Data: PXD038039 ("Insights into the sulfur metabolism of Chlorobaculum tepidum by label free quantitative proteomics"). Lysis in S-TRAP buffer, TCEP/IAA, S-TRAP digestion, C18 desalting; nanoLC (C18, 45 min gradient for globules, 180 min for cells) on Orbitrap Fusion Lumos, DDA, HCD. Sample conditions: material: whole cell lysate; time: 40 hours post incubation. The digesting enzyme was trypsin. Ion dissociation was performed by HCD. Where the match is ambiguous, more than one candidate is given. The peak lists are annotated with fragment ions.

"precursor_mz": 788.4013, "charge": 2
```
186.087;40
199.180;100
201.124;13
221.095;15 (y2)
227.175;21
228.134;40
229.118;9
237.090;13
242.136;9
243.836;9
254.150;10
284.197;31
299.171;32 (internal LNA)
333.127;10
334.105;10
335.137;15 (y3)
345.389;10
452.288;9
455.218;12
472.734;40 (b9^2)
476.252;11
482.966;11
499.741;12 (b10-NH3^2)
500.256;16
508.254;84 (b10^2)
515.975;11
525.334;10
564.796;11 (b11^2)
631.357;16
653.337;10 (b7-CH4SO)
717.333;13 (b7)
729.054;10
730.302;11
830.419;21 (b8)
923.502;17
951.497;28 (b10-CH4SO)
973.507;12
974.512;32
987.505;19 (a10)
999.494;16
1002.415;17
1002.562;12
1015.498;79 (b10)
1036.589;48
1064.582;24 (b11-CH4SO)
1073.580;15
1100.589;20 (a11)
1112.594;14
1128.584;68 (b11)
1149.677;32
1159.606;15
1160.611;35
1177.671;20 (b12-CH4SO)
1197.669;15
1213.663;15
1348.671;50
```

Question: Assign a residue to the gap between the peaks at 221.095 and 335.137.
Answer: A gap of 114.042 fits asparagine (N), residue mass 114.043.

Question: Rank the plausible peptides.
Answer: AM[Oxidation]RPSGTLNAIINAM, 0.99